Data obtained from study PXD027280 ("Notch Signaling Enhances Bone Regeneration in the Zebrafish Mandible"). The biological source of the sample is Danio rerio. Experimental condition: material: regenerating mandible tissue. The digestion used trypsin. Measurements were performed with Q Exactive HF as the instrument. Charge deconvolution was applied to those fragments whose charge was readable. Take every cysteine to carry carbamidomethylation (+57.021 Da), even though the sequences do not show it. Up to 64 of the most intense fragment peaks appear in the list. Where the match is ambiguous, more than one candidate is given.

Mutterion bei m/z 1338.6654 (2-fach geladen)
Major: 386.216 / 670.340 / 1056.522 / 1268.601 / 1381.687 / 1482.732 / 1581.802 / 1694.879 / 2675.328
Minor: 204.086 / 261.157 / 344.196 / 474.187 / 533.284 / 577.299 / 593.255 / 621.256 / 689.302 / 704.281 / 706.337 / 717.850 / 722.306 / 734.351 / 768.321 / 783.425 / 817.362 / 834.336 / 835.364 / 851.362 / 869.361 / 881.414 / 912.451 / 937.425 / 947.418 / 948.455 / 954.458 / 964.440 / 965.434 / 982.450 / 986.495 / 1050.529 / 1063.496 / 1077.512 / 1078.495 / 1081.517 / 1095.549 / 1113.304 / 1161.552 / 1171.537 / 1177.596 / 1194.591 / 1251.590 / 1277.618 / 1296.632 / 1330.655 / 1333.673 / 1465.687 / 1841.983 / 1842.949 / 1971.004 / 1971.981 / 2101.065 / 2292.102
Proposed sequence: ITFTNEEFLVTLPDGSEIHFPNR [0.99]
Elemental formula: C122H182N30O38
Matched intensity: 83%
Bond coverage: 16 of 22
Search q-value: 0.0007
Protein match: Galectin (lgals2a, Q6TGN5)
Residues: 89-111
Species: Danio rerio
Precursor neutral mass: 2675.316 Da
Peak labels:
261.157  int FL
344.196  b3-H2O
386.216  y3
533.284  y4
577.299  b5
670.340  y5
689.302  b6-NH3
706.337  b6
783.425  y6
817.362  b7-H2O
912.451  y7
954.458  a8
964.440  b8-H2O
965.434  b8-NH3
982.450  b8
1050.529  y18++
1056.522  y9
1077.512  b9-H2O
1078.495  b9-NH3
1095.549  b9
1171.537  y10
1177.596  b10-NH3
1194.591  b10
1251.590  b22++
1268.601  y11
1277.618  b11-H2O
1381.687  y12
1465.687  y13-NH3
1482.732  y13
1581.802  y14
1694.879  y15
1841.983  y16
1971.004  y17